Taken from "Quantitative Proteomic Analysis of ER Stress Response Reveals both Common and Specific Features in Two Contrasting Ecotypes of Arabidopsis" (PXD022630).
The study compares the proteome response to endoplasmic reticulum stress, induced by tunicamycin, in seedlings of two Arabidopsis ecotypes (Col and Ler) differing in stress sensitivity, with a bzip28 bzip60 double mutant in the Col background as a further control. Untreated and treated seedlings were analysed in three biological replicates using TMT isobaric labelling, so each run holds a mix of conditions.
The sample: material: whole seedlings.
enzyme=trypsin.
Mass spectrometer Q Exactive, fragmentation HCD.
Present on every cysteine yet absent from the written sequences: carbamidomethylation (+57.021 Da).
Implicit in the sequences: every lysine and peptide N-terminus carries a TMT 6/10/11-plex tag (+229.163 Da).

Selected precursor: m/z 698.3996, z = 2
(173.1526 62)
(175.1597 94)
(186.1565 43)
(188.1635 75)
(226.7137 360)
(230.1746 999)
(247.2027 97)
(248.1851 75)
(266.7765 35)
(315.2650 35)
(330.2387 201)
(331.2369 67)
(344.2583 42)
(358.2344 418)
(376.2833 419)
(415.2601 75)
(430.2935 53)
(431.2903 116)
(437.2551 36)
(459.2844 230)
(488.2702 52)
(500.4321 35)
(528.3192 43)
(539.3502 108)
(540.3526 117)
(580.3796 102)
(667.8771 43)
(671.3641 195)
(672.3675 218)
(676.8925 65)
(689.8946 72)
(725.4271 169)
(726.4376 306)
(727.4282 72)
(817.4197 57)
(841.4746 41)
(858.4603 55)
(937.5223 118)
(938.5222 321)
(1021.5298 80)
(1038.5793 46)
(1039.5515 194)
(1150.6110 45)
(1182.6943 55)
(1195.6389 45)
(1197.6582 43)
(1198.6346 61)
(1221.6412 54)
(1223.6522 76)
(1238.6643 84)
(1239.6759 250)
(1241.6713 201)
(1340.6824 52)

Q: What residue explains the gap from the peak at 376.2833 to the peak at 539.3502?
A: The spacing comes out at 163.0669. That corresponds to tyrosine (Y), residue mass 163.0633.

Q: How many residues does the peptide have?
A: The peptide has 7 residues.

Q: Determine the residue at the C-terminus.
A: Lysine [K].

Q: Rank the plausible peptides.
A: QTPDWYK (0.99)

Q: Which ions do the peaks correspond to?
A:
ion	m/z
cleaved tag	230.1746
a1	330.2387
a1 isotope	331.2369
b1	358.2344
y1	376.2833
a2	431.2903
b2	459.2844
y2	539.3502
b4	671.3641
p-17^2	689.8946
y3	725.4271
y5	937.5223
y6-17	1021.5298
y6	1038.5793

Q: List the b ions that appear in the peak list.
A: b1, b2 and b4.

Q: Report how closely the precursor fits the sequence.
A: Calculation gives m/z 698.3873, hence an error of +17.6 ppm.